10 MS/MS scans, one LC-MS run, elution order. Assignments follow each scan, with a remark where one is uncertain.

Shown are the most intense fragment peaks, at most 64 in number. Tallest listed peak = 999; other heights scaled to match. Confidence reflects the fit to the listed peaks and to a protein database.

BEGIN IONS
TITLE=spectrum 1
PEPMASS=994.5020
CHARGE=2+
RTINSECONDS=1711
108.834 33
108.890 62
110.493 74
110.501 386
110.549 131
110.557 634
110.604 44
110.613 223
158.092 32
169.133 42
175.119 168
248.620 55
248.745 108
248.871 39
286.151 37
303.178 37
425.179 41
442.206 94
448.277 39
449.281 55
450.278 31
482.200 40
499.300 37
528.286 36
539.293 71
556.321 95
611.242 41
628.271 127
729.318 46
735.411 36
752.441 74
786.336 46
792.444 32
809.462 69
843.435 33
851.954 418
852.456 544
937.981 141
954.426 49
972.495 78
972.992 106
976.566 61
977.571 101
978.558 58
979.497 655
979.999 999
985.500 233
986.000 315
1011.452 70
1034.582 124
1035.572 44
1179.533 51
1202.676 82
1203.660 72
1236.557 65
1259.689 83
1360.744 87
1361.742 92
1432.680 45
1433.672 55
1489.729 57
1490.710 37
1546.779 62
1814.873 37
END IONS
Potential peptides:
1) [Delta:H(2)C(2)]-SGDRGETGPAGPAGPVGPVGAR (confidence 85%)
Calculated monoisotopic mass: 1986.9872 Da | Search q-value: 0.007 | From protein: Collagen alpha-1(I) chain (COL1A1, P02452)
Peak identities:
- 175.119: y1
- 303.178: y3
- 499.300: y5
- 556.321: y6
- 752.441: y8
- 809.462: y9
- 977.571: y11
- 1034.582: y12
- 1202.676: y14
- 1259.689: y15
- 1360.744: y16
- 1546.779: y18
- 851.954: y19++
- 937.981: y21++
- 442.206: b4
- 628.271: b6
- 729.318: b7
- 786.336: b8
- 954.426: b10
- 1011.452: b11
- 1179.533: b13
- 1236.557: b14
- 1432.680: b16
- 1489.729: b17
- 158.092: y1-NH3
- 286.151: y3-NH3
- 539.293: y6-NH3
- 735.411: y8-NH3
- 792.444: y9-NH3
- 843.435: y19-NH3++
- 425.179: b4-NH3
- 482.200: b5-NH3
- 611.242: b6-NH3
- 985.500: precursor-H2O++
- 986.000: precursor-NH3++
- 852.456: y19++ isotope
- 1361.742: y16 isotope
- 1433.672: b16 isotope

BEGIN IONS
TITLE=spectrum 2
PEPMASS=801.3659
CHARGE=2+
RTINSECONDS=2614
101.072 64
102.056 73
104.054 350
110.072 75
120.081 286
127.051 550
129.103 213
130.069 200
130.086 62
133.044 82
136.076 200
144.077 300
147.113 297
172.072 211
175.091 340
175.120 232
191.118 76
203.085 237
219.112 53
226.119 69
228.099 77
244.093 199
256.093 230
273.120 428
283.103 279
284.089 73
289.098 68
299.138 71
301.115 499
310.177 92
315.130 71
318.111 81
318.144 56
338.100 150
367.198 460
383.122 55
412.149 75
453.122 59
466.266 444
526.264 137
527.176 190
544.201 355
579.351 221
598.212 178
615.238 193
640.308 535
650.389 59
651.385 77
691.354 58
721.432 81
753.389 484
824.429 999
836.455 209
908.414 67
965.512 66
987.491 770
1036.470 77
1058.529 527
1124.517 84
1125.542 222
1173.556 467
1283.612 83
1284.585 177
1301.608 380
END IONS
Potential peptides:
1) [Carbamidomethyl]-NEQDAYAINSYTR (confidence 45%)
2) NE[Carbamidomethyl]QDAYAINSYTR (confidence 15%)
The site of the modification is ambiguous.
Peak identities (first sequence):
- 175.120: y1
- 526.264: y4
- 640.308: y5
- 753.389: y6
- 824.429: y7
- 987.491: y8
- 1058.529: y9
- 1173.556: y10
- 1301.608: y11
- 172.072: b1
- 301.115: b2
- 544.201: b4
- 615.238: b5
- 1283.612: y11-H2O
- 1284.585: y11-NH3
- 283.103: b2-H2O
- 284.089: b2-NH3
- 412.149: b3-NH3
- 527.176: b4-NH3
- 598.212: b5-NH3
- 144.077: a1
- 273.120: a2
- 244.093: int. QD
- 315.130: int. QDA
- 101.072: immonium Q
- 102.056: immonium E
- 136.076: immonium Y

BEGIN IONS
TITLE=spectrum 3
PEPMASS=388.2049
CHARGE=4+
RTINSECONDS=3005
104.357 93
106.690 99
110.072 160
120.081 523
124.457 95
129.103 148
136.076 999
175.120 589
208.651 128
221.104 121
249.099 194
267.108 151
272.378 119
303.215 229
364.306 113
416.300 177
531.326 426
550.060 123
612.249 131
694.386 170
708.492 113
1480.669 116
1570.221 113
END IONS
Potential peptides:
1) LEHFTDLYDIKR (confidence 90%)
Calculated monoisotopic mass: 1548.7936 Da | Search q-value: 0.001 | From protein: Clathrin heavy chain 1 (CLTC, Q00610)
Peak identities:
- 175.120: y1
- 303.215: y2
- 416.300: y3
- 208.651: y3++
- 531.326: y4
- 694.386: y5
- 249.099: int. EH-H2O
- 267.108: int. EH
- 110.072: immonium H
- 120.081: immonium F
- 136.076: immonium Y

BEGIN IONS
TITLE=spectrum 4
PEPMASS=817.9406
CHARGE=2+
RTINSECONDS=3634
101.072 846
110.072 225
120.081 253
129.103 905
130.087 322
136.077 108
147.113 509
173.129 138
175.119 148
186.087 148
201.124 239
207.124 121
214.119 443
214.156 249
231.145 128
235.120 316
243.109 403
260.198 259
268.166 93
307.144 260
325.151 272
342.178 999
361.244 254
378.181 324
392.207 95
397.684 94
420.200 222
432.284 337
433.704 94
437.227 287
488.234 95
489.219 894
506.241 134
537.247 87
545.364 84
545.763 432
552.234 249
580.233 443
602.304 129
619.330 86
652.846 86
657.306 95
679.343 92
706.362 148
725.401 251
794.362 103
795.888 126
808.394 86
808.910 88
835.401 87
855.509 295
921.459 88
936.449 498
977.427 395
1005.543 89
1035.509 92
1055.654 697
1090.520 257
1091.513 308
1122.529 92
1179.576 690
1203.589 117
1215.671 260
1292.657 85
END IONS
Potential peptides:
1) [Carbamidomethyl]-AGPHC[Carbamidomethyl]PTAQLIATLK (confidence 50%)
Peak identities:
- 147.113: y1
- 260.198: y2
- 361.244: y3
- 432.284: y4
- 545.364: y5
- 1055.654: y10
- 1215.671: y11
- 725.401: y13++
- 186.087: b2
- 420.200: b4
- 580.233: b5
- 977.427: b9
- 489.219: b9++
- 1090.520: b10
- 545.763: b10++
- 1203.589: b11
- 602.304: b11++
- 129.103: y1-H2O
- 130.087: y1-NH3
- 537.247: b10-NH3++
- 679.343: b13-H2O++
- 101.072: a1
- 392.207: a4
- 552.234: a5
- 207.124: int. PH-CO
- 235.120: int. PH
- 110.072: immonium H

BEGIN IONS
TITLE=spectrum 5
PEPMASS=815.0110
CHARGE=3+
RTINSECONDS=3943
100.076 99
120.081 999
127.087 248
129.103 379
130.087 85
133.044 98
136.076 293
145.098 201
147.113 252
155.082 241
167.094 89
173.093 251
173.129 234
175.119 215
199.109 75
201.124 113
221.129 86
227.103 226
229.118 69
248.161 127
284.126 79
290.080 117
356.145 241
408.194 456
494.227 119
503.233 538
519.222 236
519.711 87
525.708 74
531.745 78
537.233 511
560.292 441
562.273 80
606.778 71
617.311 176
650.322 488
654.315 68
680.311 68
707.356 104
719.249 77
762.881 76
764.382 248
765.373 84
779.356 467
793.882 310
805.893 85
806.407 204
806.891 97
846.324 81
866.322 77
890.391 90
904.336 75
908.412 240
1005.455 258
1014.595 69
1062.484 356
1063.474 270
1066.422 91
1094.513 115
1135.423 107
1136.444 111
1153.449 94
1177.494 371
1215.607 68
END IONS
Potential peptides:
1) ATFGC[Carbamidomethyl]H[Carbamidomethyl]DGYSLDGPEEIEC[Carbamidomethyl]TK (confidence 60%)
2) ATFGC[Carbamidomethyl]HD[Carbamidomethyl]GYSLDGPEEIEC[Carbamidomethyl]TK (confidence 10%)
The site of the modification is ambiguous.
Peak identities (first sequence):
- 147.113: y1
- 248.161: y2
- 408.194: y3
- 537.233: y4
- 650.322: y5
- 779.356: y6
- 908.412: y7
- 1005.455: y8
- 503.233: y8++
- 1062.484: y9
- 531.745: y9++
- 1177.494: y10
- 173.093: b2
- 846.324: b7
- 1066.422: b9
- 1153.449: b10
- 129.103: y1-H2O
- 130.087: y1-NH3
- 519.222: y4-H2O
- 890.391: y7-H2O
- 494.227: y8-H2O++
- 680.311: y12-H2O++
- 155.082: b2-H2O
- 1135.423: b10-H2O
- 145.098: a2
- 173.129: int. SL-CO
- 199.109: int. PE-CO
- 201.124: int. SL
- 227.103: int. PE
- 229.118: int. LD
- 284.126: int. GPE
- 290.080: int. EC[Carbamidomethyl]
- 356.145: int. PEE
- 120.081: immonium F
- 133.044: immonium C(cam)
- 136.076: immonium Y

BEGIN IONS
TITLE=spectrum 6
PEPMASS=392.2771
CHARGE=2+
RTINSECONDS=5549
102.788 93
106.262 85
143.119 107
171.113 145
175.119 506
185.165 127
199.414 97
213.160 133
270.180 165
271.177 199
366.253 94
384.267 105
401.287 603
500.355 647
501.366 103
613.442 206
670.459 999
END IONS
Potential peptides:
1) LGLVLLR (confidence 70%)
2) VALVLLR (confidence 30%)
Different peptides fit this precursor.
Peak identities (first sequence):
- 175.119: y1
- 401.287: y3
- 500.355: y4
- 613.442: y5
- 670.459: y6
- 171.113: b2
- 271.177: y2-NH3
- 143.119: a2
- 185.165: int. LV-CO
- 213.160: int. LV
- 270.180: int. GLV

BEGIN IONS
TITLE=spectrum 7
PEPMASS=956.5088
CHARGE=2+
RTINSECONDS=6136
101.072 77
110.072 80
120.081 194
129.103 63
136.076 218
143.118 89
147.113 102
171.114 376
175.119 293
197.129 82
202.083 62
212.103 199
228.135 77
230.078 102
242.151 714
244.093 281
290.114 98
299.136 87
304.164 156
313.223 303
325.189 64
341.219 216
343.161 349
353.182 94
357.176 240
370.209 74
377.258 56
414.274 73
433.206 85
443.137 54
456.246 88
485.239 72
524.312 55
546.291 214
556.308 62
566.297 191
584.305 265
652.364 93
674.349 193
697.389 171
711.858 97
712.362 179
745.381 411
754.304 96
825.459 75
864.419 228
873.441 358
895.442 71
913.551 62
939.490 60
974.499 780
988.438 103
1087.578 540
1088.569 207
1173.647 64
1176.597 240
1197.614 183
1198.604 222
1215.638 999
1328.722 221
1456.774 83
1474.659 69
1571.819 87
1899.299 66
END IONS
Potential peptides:
1) IGAVDQIQLTQAQLEER (confidence 99%)
Calculated monoisotopic mass: 1911.0062 Da | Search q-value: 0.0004 | From protein: Caveolae-associated protein 1 (CAVIN1, Q6NZI2)
Peak identities:
- 175.119: y1
- 304.164: y2
- 433.206: y3
- 546.291: y4
- 674.349: y5
- 745.381: y6
- 873.441: y7
- 974.499: y8
- 1087.578: y9
- 1215.638: y10
- 1328.722: y11
- 1456.774: y12
- 1571.819: y13
- 171.114: b2
- 242.151: b3
- 341.219: b4
- 456.246: b5
- 584.305: b6
- 697.389: b7
- 1198.604: y10-NH3
- 566.297: b6-H2O
- 143.118: a2
- 313.223: a4
- 556.308: a6
- 228.135: int. GAV
- 244.093: int. DQ
- 343.161: int. VDQ
- 357.176: int. DQI
- 370.209: int. QIQ
- 485.239: int. DQIQ
- 101.072: immonium Q

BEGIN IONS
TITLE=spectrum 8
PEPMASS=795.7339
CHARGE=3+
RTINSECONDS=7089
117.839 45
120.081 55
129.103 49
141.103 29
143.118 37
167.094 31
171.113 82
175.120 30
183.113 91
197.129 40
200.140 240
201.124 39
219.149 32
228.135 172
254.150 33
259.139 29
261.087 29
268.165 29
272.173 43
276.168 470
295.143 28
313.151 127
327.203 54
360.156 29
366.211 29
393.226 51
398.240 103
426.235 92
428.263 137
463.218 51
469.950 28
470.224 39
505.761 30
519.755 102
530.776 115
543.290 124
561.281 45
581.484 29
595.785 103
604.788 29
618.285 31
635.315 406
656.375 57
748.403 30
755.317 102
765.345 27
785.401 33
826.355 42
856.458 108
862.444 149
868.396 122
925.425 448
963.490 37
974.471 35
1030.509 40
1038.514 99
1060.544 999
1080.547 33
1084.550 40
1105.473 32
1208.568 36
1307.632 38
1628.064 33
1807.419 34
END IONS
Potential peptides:
1) [Carbamidomethyl]-VVHC[Carbamidomethyl]SDLGLTSVPTNIPFDTR (confidence 60%)
2) VVH[Carbamidomethyl]C[Carbamidomethyl]SDLGLTSVPTNIPFDTR (confidence 10%)
The site of the modification is ambiguous.
Peak identities (first sequence):
- 175.120: y1
- 276.168: y2
- 635.315: y5
- 748.403: y6
- 862.444: y7
- 963.490: y8
- 1060.544: y9
- 530.776: y9++
- 393.226: b3
- 755.317: b6
- 868.396: b7
- 925.425: b8
- 463.218: b8++
- 1038.514: b9
- 519.755: b9++
- 259.139: y2-NH3
- 618.285: y5-NH3
- 561.281: b10-H2O++
- 1208.568: b11-H2O
- 604.788: b11-H2O++
- 1307.632: b12-H2O
- 129.103: a1
- 143.118: int. LG-CO
- 171.113: int. LG
- 197.129: int. VP
- 200.140: int. NI-CO
- 228.135: int. NI
- 295.143: int. PTN-H2O
- 313.151: int. PTN
- 360.156: int. PFD
- 426.235: int. PTNI
- 120.081: immonium F

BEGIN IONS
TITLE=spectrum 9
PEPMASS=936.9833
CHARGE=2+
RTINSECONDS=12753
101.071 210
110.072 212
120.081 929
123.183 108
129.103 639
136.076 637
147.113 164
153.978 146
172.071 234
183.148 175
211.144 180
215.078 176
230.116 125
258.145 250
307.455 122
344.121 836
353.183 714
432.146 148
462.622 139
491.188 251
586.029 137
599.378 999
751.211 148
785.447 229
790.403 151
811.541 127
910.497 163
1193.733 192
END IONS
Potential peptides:
1) [Carbamyl]-GNEFLFSHLWPLIEK (confidence 35%)
Peak identities:
- 147.113: y1
- 599.378: y5
- 215.078: b2
- 344.121: b3
- 491.188: b4
- 129.103: y1-H2O
- 258.145: y2-H2O
- 790.403: b13-H2O++
- 183.148: int. PL-CO
- 211.144: int. PL
- 110.072: immonium H
- 120.081: immonium F

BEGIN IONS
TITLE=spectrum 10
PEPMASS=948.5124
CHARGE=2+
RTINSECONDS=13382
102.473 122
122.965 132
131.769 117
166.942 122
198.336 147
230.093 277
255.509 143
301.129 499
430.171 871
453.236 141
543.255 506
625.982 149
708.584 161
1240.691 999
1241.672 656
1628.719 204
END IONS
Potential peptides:
1) [Carbamyl]-WAELLPLLQQC[Carbamidomethyl]QVVR (confidence 40%)
Peak identities:
- 1240.691: y10
- 230.093: b1
- 301.129: b2
- 430.171: b3
- 543.255: b4

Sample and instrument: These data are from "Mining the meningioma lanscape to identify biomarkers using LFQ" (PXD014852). Material from Homo sapiens was analysed. Sample details: material: brain tumor tissue; clinical group: meningioma. Digestion: trypsin. Precursors were fragmented using HCD; instrument: Q Exactive.